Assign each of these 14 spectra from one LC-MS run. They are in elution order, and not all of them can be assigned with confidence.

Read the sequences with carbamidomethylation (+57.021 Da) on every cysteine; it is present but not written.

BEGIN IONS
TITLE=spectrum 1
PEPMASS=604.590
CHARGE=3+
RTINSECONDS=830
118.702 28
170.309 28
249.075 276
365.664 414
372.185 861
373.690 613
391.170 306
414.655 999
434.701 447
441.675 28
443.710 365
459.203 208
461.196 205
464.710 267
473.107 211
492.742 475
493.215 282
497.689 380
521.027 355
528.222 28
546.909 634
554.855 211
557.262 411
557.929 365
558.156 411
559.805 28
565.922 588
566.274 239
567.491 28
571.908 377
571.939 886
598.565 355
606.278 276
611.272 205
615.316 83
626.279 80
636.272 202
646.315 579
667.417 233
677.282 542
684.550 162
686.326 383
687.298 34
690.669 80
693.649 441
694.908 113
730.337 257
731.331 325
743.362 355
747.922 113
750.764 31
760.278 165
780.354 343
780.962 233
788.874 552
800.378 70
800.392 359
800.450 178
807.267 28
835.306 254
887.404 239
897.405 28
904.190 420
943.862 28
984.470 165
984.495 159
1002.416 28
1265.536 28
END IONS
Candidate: HPSHS(ph)TTPSGPGDEVAR 0.50; HPSHST(ph)TPSGPGDEVAR 0.15; HPSHSTT(ph)PSGPGDEVAR 0.15; HPS(ph)HSTTPSGPGDEVAR 0.10
Marked peaks (best match): 646.315 y(6); 743.362 y(7); 372.185 y(7)^2+; 800.392 y(8); 984.470 y(10); 492.742 y(10)^2+; 677.282 y(13)^2+; 459.203 b(4); 414.655 b(7)^2+; 788.874 y(16)-H3PO4^2+; 528.222 b(5)-H3PO4; 730.337 b(7)-H3PO4; 365.664 b(7)-H3PO4^2+; 497.689 b(9)-H2O^2+; 571.939 precursor-H3PO4^3+

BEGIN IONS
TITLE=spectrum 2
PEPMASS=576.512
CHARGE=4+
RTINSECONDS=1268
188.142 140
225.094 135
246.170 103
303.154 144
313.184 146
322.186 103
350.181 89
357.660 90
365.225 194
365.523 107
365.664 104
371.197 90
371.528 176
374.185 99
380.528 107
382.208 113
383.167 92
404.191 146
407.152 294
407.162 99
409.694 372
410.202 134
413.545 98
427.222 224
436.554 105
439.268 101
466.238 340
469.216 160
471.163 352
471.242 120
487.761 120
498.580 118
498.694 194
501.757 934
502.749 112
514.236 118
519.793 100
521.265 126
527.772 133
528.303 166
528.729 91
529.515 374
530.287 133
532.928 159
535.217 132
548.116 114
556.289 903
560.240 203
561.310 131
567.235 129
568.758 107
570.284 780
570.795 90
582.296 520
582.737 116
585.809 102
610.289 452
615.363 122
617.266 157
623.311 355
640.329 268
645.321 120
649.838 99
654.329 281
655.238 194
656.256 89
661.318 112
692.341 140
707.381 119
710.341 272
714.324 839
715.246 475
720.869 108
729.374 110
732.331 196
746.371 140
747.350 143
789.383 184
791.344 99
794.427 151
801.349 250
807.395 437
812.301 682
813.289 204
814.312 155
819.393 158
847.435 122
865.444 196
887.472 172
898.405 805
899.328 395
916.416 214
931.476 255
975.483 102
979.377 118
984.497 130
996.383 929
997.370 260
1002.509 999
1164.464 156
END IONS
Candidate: HSASNLHALAHPAPSPGSCS(ph)PK 0.98
Marked peaks: 715.246 y(6); 812.301 y(7); 899.328 y(8); 996.383 y(9); 498.694 y(9)^2+; 1164.464 y(11); 582.737 y(11)^2+; 225.094 b(2); 383.167 b(4); 610.289 b(6); 747.350 b(7); 374.185 b(7)^2+; 409.694 b(8)^2+; 931.476 b(9); 466.238 b(9)^2+; 1002.509 b(10); 501.757 b(10)^2+; 570.284 b(11)^2+; 380.528 b(11)^3+; 654.329 b(13)^2+; 436.554 b(13)^3+; 746.371 b(15)^2+; 313.184 y(3)-H3PO4; 560.240 y(5)-H3PO4; 617.266 y(6)-H3PO4; 714.324 y(7)-H3PO4; 357.660 y(7)-H3PO4^2+; 898.405 y(9)-H3PO4; 365.664 b(7)-NH3^2+; 801.349 b(8)-NH3; 984.497 b(10)-H2O; 645.321 b(13)-H2O^2+; 582.296 a(6); 322.186 internal-LHA

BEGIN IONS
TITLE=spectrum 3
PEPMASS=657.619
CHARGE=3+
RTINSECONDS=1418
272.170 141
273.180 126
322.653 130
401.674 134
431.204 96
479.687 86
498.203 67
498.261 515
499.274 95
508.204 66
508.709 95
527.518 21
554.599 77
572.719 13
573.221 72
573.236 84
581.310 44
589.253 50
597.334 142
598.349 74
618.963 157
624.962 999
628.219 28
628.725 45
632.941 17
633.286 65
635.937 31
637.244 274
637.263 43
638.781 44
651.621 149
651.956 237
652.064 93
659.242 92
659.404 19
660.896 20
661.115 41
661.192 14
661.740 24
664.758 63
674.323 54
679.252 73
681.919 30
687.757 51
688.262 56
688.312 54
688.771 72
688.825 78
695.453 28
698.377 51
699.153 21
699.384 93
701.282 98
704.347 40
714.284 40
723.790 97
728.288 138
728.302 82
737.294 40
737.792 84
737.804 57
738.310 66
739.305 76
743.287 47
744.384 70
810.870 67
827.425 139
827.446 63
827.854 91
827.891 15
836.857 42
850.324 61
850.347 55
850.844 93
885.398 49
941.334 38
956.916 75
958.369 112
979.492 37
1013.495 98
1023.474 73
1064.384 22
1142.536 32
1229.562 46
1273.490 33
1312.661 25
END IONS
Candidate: RRFS(ph)DSEGEETVPEPR 0.85; RRFSDS(ph)EGEETVPEPR 0.15
Marked peaks (best match): 272.170 y(2); 498.261 y(4); 597.334 y(5); 698.377 y(6); 827.425 y(7); 1013.495 y(9); 1142.536 y(10); 1229.562 y(11); 958.369 b(7); 479.687 b(7)^2+; 508.204 b(8)^2+; 572.719 b(9)^2+; 1273.490 b(10); 637.244 b(10)^2+; 687.757 b(11)^2+; 737.294 b(12)^2+; 850.347 b(14)^2+; 941.334 b(7)-NH3; 628.725 b(10)-NH3^2+; 638.781 b(11)-H3PO4^2+; 679.252 b(11)-NH3^2+; 688.312 b(12)-H3PO4^2+; 728.302 b(12)-H2O^2+; 624.962 precursor-H3PO4^3+; 651.621 precursor-H2O^3+; 651.956 precursor-NH3^3+; 688.262 b(11)^2+ 13C; 850.844 b(14)^2+ 13C

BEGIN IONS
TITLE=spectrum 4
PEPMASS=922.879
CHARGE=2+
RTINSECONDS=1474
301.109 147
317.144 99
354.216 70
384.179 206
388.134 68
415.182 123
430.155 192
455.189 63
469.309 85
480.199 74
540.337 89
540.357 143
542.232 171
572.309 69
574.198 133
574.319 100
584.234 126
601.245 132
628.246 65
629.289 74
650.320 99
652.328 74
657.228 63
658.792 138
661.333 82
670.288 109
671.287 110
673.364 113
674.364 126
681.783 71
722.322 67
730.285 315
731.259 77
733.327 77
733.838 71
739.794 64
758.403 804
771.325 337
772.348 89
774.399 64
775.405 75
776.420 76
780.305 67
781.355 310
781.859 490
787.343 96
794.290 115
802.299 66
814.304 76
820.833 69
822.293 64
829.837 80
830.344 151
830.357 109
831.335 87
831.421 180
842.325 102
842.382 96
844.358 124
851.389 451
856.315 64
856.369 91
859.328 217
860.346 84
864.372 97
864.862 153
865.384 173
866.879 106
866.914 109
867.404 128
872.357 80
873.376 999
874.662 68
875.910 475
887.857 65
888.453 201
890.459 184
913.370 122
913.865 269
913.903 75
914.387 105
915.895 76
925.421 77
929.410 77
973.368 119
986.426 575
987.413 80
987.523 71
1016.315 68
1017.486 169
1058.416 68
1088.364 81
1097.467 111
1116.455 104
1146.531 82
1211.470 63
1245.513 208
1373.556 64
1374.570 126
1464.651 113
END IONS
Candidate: GEVGEEEEGGTTGASLS(ph)R 0.55; GEVGEEEEGGTTGAS(ph)LSR 0.40
Marked peaks (best match): 542.232 y(4); 670.288 y(6); 771.325 y(7); 929.410 y(9); 986.426 y(10); 1373.556 y(13); 780.305 y(15)^2+; 829.837 y(16)^2+; 601.245 b(6); 730.285 b(7); 859.328 b(8); 973.368 b(10); 572.309 y(6)-H3PO4; 673.364 y(7)-H3PO4; 774.399 y(8)-H3PO4; 831.421 y(9)-H3PO4; 888.453 y(10)-H3PO4; 1017.486 y(11)-H3PO4; 1097.467 y(11)-H2O; 1146.531 y(12)-H3PO4; 820.833 y(16)-H2O^2+; 831.335 a(8); 913.865 precursor-H2O^2+; 317.144 internal-GGTT; 388.134 internal-EEE; 415.182 internal-EVGE; 830.344 y(16)^2+ 13C

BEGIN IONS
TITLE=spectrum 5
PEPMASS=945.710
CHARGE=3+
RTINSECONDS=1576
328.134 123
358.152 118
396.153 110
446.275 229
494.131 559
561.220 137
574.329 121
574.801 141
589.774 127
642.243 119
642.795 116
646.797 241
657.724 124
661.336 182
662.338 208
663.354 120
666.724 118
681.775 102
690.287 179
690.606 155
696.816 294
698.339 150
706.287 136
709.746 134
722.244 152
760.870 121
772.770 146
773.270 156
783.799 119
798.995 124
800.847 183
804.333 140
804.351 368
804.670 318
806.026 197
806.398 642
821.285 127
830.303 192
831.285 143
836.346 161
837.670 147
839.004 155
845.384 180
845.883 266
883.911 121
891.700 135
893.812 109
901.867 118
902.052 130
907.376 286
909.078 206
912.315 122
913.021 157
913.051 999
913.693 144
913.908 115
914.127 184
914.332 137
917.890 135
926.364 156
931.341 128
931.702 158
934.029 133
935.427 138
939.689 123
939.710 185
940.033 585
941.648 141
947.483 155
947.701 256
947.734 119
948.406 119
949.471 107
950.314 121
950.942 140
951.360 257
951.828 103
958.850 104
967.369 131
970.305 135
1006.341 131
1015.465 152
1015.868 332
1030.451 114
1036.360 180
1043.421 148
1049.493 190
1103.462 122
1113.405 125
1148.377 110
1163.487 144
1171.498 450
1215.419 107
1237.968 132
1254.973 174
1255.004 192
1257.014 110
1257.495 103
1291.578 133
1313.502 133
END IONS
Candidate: YYS(ph)PCEEHPAETNQNEGSESGTIR 0.85; YY(ph)SPCEEHPAETNQNEGSESGTIR 0.10
Marked peaks (best match): 446.275 y(4); 662.338 y(6); 806.398 y(8); 935.427 y(9); 1049.493 y(10); 1291.578 y(12); 696.816 y(13)^2+; 845.384 y(16)^2+; 913.908 y(17)^2+; 1171.498 y(21)^2+; 1255.004 y(22)^2+; 494.131 b(3); 657.724 b(10)^2+; 722.244 b(11)^2+; 772.770 b(12)^2+; 893.812 b(14)^2+; 396.153 b(3)-H3PO4; 821.285 b(13)-NH3^2+; 901.867 b(15)-H3PO4^2+; 1006.341 b(16)-H2O^2+; 1215.419 b(21)-NH3^2+; 913.051 precursor-H3PO4^3+; 939.710 precursor-H2O^3+; 940.033 precursor-NH3^3+; 773.270 b(12)^2+ 13C; 845.883 y(16)^2+ 13C

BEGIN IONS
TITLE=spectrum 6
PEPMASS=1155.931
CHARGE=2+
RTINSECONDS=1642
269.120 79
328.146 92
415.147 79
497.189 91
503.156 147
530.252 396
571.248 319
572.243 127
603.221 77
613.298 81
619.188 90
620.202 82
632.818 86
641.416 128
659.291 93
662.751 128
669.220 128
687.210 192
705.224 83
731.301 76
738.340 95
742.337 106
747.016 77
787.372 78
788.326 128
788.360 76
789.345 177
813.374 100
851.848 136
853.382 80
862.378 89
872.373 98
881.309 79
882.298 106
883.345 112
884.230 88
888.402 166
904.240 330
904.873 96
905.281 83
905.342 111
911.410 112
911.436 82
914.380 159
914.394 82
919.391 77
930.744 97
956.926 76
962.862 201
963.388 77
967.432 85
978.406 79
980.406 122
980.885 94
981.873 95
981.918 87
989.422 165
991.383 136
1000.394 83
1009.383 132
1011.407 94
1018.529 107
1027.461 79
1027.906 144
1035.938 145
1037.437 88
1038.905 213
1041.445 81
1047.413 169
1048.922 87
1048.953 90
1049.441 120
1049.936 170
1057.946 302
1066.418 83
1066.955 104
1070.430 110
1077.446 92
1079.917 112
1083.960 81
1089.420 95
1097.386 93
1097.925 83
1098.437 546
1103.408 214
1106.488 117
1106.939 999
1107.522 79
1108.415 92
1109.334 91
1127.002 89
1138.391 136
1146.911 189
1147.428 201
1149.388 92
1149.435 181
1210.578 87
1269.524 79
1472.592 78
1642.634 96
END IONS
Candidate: ERDTS(ph)PDKGELVS(ph)DEEEDT 0.85; other 0.15
Marked peaks: 904.240 y(7); 1642.634 y(14); 669.220 b(5); 881.309 b(7); 1009.383 b(8); 1066.418 b(9); 1038.905 b(17)^2+; 905.342 y(8)-H3PO4; 269.120 b(2)-NH3; 571.248 b(5)-H3PO4; 911.410 b(8)-H3PO4; 991.383 b(8)-H2O; 1210.578 b(11)-H3PO4; 1047.413 b(18)-H3PO4^2+; 1106.939 precursor-H3PO4^2+; 1146.911 precursor-H2O^2+; 1147.428 precursor-NH3^2+

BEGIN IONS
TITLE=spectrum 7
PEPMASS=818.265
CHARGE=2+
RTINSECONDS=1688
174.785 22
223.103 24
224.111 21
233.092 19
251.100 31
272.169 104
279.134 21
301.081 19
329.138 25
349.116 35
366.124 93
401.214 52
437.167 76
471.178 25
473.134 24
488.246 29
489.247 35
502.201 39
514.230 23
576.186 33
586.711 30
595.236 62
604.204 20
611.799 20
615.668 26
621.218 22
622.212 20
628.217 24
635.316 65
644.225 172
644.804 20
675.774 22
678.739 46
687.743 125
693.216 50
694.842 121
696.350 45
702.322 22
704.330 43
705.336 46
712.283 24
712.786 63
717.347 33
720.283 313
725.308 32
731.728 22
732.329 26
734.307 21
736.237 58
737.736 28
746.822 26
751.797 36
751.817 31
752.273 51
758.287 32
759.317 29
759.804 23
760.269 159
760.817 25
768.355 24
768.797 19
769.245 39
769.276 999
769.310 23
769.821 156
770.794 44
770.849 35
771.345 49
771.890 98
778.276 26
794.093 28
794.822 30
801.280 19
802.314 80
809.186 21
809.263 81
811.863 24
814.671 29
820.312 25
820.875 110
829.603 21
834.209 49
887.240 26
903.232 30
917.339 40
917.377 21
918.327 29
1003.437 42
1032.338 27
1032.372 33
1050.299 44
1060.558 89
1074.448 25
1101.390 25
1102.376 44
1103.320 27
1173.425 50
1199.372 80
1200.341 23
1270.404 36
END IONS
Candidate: YSDAS(ph)DDS(ph)FSEPR 0.99
Marked peaks: 272.169 y(2); 401.214 y(3); 488.246 y(4); 635.316 y(5); 802.314 y(6); 917.339 y(7); 1032.372 y(8); 1199.372 y(9); 1270.404 y(10); 693.216 y(11)^2+; 251.100 b(2); 366.124 b(3); 437.167 b(4); 834.209 b(7); 704.330 y(6)-H3PO4; 1101.390 y(9)-H3PO4; 586.711 y(10)-H3PO4^2+; 644.225 y(11)-H3PO4^2+; 687.743 y(12)-H3PO4^2+; 233.092 b(2)-H2O; 621.218 b(6)-H3PO4; 736.237 b(7)-H3PO4; 903.232 b(8)-H3PO4; 1050.299 b(9)-H3PO4; 769.276 precursor-H3PO4^2+; 809.263 precursor-H2O^2+

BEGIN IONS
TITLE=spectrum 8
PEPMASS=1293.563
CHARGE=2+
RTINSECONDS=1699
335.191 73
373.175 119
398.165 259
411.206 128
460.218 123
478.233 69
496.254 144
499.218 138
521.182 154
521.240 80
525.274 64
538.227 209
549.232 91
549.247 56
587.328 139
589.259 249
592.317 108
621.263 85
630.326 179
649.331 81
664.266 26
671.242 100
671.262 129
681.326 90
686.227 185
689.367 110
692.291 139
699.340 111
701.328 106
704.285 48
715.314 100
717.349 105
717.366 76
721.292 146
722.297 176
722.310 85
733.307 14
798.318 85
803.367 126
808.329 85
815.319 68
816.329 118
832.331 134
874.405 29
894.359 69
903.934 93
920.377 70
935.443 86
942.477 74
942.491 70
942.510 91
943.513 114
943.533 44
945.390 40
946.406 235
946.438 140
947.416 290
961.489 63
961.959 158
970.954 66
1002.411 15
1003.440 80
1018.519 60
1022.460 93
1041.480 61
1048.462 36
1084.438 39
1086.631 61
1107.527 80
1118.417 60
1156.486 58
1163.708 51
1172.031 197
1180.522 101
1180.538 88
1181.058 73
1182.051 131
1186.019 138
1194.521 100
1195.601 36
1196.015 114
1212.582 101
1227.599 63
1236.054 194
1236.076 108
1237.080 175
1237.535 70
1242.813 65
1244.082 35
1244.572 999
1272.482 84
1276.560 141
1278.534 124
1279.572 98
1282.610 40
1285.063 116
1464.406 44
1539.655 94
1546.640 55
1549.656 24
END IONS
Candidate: KS(ph)FDLGSPKPGDETTPQGDSADEK 0.65; KSFDLGS(ph)PKPGDETTPQGDSADEK 0.25
Marked peaks (best match): 549.247 y(5); 664.266 y(6); 721.292 y(7); 946.406 y(9); 1546.640 y(15); 671.262 b(5); 815.319 b(7); 1194.521 b(11); 1539.655 b(14); 373.175 y(3)-H2O; 832.331 y(8)-NH3; 1180.538 y(23)-H3PO4^2+; 460.218 b(4)-H3PO4; 630.326 b(6)-H3PO4; 717.349 b(7)-H3PO4; 894.359 b(8)-H2O; 942.510 b(9)-H3PO4; 1022.460 b(9)-H2O; 1244.572 precursor-H3PO4^2+; 1285.063 precursor-NH3^2+; 398.165 internal-PQGD

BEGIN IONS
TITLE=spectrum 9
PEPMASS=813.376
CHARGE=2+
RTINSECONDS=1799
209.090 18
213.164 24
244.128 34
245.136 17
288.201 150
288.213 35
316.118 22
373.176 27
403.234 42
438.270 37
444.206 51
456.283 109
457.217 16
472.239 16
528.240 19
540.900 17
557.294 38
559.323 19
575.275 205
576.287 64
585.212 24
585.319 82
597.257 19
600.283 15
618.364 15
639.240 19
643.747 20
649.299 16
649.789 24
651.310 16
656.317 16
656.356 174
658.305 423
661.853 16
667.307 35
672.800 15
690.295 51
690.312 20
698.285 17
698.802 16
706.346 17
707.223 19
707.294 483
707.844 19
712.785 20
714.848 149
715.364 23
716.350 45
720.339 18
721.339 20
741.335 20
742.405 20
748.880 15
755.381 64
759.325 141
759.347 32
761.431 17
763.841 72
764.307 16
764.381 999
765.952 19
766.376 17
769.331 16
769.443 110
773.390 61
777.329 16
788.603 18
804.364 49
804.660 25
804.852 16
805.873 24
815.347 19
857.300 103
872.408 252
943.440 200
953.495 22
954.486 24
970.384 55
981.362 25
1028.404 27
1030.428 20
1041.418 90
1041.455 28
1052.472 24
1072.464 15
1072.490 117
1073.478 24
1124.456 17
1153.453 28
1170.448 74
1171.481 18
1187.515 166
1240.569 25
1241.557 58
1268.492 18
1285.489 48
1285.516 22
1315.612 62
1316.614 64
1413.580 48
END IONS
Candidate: VIKDEALS(ph)DGDDLR 0.99
Marked peaks: 288.201 y(2); 403.234 y(3); 575.275 y(5); 690.312 y(6); 857.300 y(7); 970.384 y(8); 1041.418 y(9); 1170.448 y(10); 1285.489 y(11); 1413.580 y(12); 707.294 y(12)^2+; 763.841 y(13)^2+; 213.164 b(2); 456.283 b(4); 585.319 b(5); 656.356 b(6); 769.443 b(7); 759.325 y(7)-H3PO4; 872.408 y(8)-H3PO4; 943.440 y(9)-H3PO4; 1072.490 y(10)-H3PO4; 1153.453 y(10)-NH3; 1187.515 y(11)-H3PO4; 1315.612 y(12)-H3PO4; 658.305 y(12)-H3PO4^2+; 698.285 y(12)-H2O^2+; 714.848 y(13)-H3PO4^2+; 438.270 b(4)-H2O; 953.495 b(9)-H3PO4; 1240.569 b(12)-H3PO4; 764.381 precursor-H3PO4^2+; 804.364 precursor-H2O^2+; 804.852 precursor-NH3^2+; 244.128 internal-KD; 444.206 internal-KDEA; 1316.614 y(12)-H3PO4 13C

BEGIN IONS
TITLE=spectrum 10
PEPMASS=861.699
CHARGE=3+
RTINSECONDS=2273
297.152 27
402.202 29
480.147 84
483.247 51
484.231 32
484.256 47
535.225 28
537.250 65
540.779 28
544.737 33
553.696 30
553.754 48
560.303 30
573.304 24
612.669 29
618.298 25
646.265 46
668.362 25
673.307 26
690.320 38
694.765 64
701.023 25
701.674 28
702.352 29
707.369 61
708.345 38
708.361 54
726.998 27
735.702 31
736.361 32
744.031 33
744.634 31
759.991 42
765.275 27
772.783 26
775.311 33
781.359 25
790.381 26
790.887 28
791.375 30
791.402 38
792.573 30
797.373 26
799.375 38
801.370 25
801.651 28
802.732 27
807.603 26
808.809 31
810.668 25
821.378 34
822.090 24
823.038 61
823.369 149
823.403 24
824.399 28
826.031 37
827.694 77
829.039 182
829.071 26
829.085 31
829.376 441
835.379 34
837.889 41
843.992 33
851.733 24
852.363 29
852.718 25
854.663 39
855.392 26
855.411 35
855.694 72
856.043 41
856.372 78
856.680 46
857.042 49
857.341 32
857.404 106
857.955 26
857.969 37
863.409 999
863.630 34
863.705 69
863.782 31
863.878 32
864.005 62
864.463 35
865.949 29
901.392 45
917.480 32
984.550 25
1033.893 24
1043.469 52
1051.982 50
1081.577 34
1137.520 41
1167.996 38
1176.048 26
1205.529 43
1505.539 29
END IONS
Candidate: RHQDGLPYIDDS(ph)PSSS(ph)PHLSSK 0.60; RHQDGLPYIDDSPSS(ph)S(ph)PHLSSK 0.05; RHQDGLPYIDDS(ph)PSSSPHLSS(ph)K 0.05; other 0.30
Marked peaks (best match): 668.362 y(6); 835.379 y(7); 553.754 y(10)^2+; 694.765 y(12)^2+; 808.809 y(14)^2+; 537.250 b(4); 707.369 b(6); 540.779 b(9)^2+; 544.737 y(10)-H2O^2+; 690.320 b(6)-NH3; 829.039 precursor-H3PO4^3+; 855.694 precursor-H2O^3+; 856.043 precursor-NH3^3+; 829.376 precursor-H3PO4^3+ 13C; 856.372 precursor-NH3^3+ 13C

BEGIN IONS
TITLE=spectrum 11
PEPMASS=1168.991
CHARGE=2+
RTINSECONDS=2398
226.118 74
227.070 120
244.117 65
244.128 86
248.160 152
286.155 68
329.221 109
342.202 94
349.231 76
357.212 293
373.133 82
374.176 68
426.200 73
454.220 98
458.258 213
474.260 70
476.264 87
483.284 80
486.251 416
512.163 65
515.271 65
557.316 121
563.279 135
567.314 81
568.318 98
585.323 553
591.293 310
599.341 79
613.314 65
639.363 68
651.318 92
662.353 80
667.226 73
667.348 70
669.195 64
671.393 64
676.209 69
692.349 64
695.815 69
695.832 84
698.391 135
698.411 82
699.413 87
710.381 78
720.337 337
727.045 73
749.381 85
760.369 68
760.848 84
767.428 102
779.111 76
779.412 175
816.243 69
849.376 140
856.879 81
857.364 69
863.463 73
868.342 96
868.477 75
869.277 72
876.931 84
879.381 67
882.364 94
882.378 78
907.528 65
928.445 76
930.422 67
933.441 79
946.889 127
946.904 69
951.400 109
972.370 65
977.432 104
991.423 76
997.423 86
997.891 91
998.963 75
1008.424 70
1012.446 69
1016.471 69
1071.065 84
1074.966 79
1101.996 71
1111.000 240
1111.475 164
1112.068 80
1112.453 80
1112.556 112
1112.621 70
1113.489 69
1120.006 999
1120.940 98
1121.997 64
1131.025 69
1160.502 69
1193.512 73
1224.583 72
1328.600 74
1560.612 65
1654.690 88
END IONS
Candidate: KDIEVLS(ph)EDTDYEEDEVTK 0.75; KDIEVLSEDT(ph)DYEEDEVTK 0.20
Marked peaks (best match): 248.160 y(2); 476.264 y(4); 591.293 y(5); 720.337 y(6); 849.376 y(7); 1012.446 y(8); 244.128 b(2); 357.212 b(3); 486.251 b(4); 585.323 b(5); 698.411 b(6); 458.258 y(4)-H2O; 1654.690 y(14)-H3PO4; 868.342 y(14)-NH3^2+; 226.118 b(2)-H2O; 567.314 b(5)-H2O; 767.428 b(7)-H3PO4; 977.432 b(8)-NH3; 1112.556 b(10)-H3PO4; 1193.512 b(10)-NH3; 695.815 b(12)-H3PO4^2+; 882.378 b(15)-H3PO4^2+; 946.904 b(16)-H3PO4^2+; 329.221 a(3); 1120.006 precursor-H3PO4^2+; 1160.502 precursor-NH3^2+; 342.202 internal-IEV

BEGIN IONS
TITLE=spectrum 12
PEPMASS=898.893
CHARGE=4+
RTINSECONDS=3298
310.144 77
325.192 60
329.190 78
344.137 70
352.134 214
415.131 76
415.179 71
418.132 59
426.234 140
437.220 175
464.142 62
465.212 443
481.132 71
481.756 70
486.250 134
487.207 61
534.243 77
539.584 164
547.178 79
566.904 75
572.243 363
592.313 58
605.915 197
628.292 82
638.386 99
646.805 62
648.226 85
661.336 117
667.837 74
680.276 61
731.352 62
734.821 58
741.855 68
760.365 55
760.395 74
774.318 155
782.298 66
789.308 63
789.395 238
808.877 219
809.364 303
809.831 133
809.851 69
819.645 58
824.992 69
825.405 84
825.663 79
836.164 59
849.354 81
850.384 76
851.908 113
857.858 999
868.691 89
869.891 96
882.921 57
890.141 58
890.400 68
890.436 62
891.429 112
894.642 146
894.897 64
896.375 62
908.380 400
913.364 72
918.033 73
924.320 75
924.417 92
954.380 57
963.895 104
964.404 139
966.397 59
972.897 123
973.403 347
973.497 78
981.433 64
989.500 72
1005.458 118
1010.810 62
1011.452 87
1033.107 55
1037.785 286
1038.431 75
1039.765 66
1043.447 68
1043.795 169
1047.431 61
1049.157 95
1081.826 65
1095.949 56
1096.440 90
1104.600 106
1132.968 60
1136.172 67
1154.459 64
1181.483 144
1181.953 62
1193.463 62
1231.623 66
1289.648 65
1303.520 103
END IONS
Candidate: MGYLPVQTVLEGDNMETPASS(ph)PQLSHDDTHSR 0.60; MGYLPVQTVLEGDNMETPAS(ph)SPQLSHDDTHSR 0.20; MGYLPVQTVLEGDNMETPASSPQLSHDDTHS(ph)R 0.05; other 0.15
Marked peaks (best match): 534.243 y(9)^2+; 646.805 y(11)^2+; 487.207 y(12)^3+; 857.858 y(15)^2+; 572.243 y(15)^3+; 908.380 y(16)^2+; 972.897 y(17)^2+; 1038.431 y(18)^2+; 1181.483 y(21)^2+; 868.691 y(23)^3+; 1043.447 y(28)^3+; 352.134 b(3); 465.212 b(4); 661.336 b(6); 789.395 b(7); 890.436 b(8); 989.500 b(9); 1231.623 b(11); 849.354 y(7)-H2O; 808.877 y(15)-H3PO4^2+; 963.895 y(17)-H2O^2+; 964.404 y(17)-NH3^2+; 437.220 a(4); 894.642 precursor-NH3^4+; 415.179 internal-LEGD; 426.234 internal-PVQT; 638.386 internal-PVQTVL; 894.897 precursor-NH3^4+ 13C

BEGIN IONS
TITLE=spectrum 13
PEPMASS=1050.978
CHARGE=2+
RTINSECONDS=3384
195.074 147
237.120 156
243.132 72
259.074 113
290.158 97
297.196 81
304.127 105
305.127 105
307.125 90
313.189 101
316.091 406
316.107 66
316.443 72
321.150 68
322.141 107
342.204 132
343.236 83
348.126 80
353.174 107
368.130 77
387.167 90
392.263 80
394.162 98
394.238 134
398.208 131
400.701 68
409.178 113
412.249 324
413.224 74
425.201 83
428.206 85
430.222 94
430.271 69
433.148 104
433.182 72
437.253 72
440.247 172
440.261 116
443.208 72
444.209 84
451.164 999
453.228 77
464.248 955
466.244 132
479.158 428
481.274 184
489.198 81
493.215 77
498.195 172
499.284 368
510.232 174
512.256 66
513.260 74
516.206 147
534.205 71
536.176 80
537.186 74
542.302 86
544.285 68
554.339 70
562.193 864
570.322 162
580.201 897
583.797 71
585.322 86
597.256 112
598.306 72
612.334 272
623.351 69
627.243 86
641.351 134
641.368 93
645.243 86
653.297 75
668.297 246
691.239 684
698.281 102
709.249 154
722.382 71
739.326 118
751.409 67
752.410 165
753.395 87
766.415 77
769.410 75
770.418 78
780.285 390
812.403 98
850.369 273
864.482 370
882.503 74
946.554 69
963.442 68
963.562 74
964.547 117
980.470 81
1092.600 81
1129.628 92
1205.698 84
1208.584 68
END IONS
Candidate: (pyro)-QM(ox)GYTEAIEVIQAASS(ph)PVK 0.98
Marked peaks: 343.236 y(3); 510.232 y(4); 597.256 y(5); 668.297 y(6); 739.326 y(7); 980.470 y(9); 1208.584 y(11); 259.074 b(2); 316.091 b(3); 479.158 b(4); 580.201 b(5); 709.249 b(6); 780.285 b(7); 412.249 y(4)-H3PO4; 493.215 y(4)-NH3; 499.284 y(5)-H3PO4; 570.322 y(6)-H3PO4; 641.368 y(7)-H3PO4; 769.410 y(8)-H3PO4; 850.369 y(8)-NH3; 882.503 y(9)-H3PO4; 963.442 y(9)-NH3; 195.074 b(2)-CH4SO; 516.206 b(5)-CH4SO; 562.193 b(5)-H2O; 645.243 b(6)-CH4SO; 691.239 b(6)-H2O; 451.164 a(4); 243.132 internal-IE; 443.208 internal-EAIE

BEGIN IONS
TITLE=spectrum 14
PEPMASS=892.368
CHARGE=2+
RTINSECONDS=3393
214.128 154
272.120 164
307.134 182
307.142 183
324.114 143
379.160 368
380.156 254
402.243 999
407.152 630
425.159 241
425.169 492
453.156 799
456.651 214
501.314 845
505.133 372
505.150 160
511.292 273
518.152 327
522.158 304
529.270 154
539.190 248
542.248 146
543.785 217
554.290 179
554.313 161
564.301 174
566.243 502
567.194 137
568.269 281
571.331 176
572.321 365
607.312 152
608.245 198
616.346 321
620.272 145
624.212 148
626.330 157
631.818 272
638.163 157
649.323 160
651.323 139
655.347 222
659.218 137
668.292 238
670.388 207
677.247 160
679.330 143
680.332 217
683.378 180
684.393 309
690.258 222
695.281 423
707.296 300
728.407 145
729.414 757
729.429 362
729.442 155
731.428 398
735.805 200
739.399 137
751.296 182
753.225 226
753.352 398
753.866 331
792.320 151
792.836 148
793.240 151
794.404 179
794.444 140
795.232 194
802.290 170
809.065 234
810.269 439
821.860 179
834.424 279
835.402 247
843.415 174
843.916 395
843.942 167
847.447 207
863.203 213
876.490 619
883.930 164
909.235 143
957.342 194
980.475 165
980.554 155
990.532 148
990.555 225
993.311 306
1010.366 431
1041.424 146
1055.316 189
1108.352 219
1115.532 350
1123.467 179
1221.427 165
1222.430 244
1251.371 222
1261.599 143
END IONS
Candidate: (pyro)-QS(ph)PECENFLDVGLGR 0.99
Marked peaks: 402.243 y(4); 501.314 y(5); 616.346 y(6); 729.429 y(7); 876.490 y(8); 990.532 y(9); 753.352 y(13)^2+; 505.133 b(4); 1055.316 b(8); 214.128 y(2)-H2O; 1261.599 y(11)-H2O; 407.152 b(4)-H3PO4; 567.194 b(5)-H3PO4; 810.269 b(7)-H3PO4; 957.342 b(8)-H3PO4

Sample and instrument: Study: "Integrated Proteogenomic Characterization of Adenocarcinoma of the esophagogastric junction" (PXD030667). Material from Homo sapiens was analysed. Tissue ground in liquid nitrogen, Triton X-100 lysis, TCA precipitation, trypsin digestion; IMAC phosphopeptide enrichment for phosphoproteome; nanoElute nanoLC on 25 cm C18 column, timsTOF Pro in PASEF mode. Digest: trypsin.